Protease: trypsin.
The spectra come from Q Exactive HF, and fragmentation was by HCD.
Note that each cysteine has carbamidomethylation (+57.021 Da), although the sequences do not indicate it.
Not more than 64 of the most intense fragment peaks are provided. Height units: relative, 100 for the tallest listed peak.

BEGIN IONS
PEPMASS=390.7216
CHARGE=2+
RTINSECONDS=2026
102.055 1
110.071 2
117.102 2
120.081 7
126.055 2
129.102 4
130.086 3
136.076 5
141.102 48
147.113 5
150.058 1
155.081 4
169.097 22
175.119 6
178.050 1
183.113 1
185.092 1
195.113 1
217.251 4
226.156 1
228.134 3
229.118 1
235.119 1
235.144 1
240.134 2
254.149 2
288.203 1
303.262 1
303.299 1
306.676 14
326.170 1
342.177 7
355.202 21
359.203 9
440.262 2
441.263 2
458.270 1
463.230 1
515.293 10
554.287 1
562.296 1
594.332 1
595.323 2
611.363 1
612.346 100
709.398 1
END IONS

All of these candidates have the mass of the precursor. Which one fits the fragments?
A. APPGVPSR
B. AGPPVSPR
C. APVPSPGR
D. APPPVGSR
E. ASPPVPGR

Choose A, APPGVPSR.

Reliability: 99%
Assigned peaks: 175.119 y1 | 359.203 y3 | 458.270 y4 | 515.293 y5 | 612.346 y6 | 306.676 y6^2 | 709.398 y7 | 355.202 y7^2 | 169.097 b2 | 342.177 y3-NH3 | 440.262 y4-H2O | 594.332 y6-H2O | 595.323 y6-NH3 | 141.102 a2 | 155.081 internal PG | 185.092 internal PS | 195.113 internal PP | 254.149 internal PGV